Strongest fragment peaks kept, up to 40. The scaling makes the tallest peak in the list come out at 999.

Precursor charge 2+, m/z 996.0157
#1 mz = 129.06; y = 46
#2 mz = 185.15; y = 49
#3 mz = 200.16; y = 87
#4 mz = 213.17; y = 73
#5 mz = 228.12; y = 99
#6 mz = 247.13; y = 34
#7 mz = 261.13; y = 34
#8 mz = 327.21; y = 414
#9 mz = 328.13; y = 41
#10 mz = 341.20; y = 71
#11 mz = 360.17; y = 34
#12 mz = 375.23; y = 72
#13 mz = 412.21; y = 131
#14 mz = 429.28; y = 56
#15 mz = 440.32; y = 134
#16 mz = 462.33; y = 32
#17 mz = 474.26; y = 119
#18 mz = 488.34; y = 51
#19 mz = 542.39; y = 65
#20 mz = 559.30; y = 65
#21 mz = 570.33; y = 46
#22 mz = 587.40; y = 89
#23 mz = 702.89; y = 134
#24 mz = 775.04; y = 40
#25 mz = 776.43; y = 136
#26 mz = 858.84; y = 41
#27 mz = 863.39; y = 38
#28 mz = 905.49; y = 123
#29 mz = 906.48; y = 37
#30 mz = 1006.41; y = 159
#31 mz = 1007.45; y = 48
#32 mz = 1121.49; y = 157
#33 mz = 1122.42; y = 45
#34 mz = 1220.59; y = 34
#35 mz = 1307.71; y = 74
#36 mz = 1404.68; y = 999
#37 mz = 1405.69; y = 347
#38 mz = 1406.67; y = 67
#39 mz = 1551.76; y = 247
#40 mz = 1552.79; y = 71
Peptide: VLNIFPSVDTPTC[Propionamide]ATSVR
Certainty: moderate, 70%
Peaks accounted for: 462.33 y(4), 905.49 y(8), 1006.41 y(9), 1121.49 y(10), 1220.59 y(11), 1307.71 y(12), 1404.68 y(13), 702.89 y(13)(2+), 1551.76 y(14), 776.43 y(14)(2+), 213.17 b(2), 327.21 b(3), 440.32 b(4), 587.40 b(5), 570.33 b(5)-17, 185.15 a(2), 412.21 a(4), 559.30 a(5), 906.48 y(8) isotope, 1007.45 y(9) isotope, 1122.42 y(10) isotope, 1405.69 y(13) isotope, 1552.79 y(14) isotope

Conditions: Proteins were cut into peptides with trypsin. Setup: Orbitrap Fusion, HCD. The fragment scans are low resolution (about ±0.5 m/z).